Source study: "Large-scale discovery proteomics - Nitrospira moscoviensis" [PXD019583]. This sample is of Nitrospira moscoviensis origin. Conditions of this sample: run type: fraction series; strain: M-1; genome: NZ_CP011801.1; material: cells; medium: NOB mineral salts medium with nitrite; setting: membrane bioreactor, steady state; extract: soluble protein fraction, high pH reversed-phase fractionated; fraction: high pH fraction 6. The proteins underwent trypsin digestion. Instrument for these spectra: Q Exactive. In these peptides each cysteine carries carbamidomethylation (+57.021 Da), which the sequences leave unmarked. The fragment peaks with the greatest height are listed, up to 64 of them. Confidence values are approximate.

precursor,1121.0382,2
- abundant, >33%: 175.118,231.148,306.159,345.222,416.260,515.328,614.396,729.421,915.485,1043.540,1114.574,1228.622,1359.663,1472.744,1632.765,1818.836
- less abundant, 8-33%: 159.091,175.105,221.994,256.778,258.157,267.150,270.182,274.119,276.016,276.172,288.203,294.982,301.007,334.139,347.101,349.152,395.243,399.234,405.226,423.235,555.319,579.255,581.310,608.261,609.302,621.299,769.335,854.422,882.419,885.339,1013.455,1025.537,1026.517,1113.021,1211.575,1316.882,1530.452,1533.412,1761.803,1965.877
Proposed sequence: KFFGECLMNAQGEDVVAGIR
Confidence in the match: 99%
Could also be: none close
Elemental formula: C97H153N27O30S2
Monoisotopic mass: 2240.0718 Da
Error: -4.4 ppm
Share of listed intensity explained: 77%
Protein: Pyruvate, phosphate dikinase (ppdK, A0A0K2GF53)
Location: 271-290
Species: Nitrospira moscoviensis
Stretches of unproven order: K1-F2, G12-E13
Fragment matches:
175.118: y1
258.157: b2-H2O
270.182: int(VVA)
274.119: int(CL)
276.172: b2
288.203: y2
334.139: int(FGE)
345.222: y3
347.101: int(GEC)
395.243: a3
399.234: y4-NH3
405.226: b3-H2O
416.260: y4
423.235: b3
515.328: y5
609.302: b5
614.396: y6
729.421: y7
769.335: b6
854.422: a7
882.419: b7
915.485: y9
1013.455: b8
1025.537: y10-H2O
1026.517: y10-NH3
1043.540: y10
1114.574: y11
1228.622: y12
1359.663: y13
1472.744: y14
1632.765: y15
1761.803: y16
1818.836: y17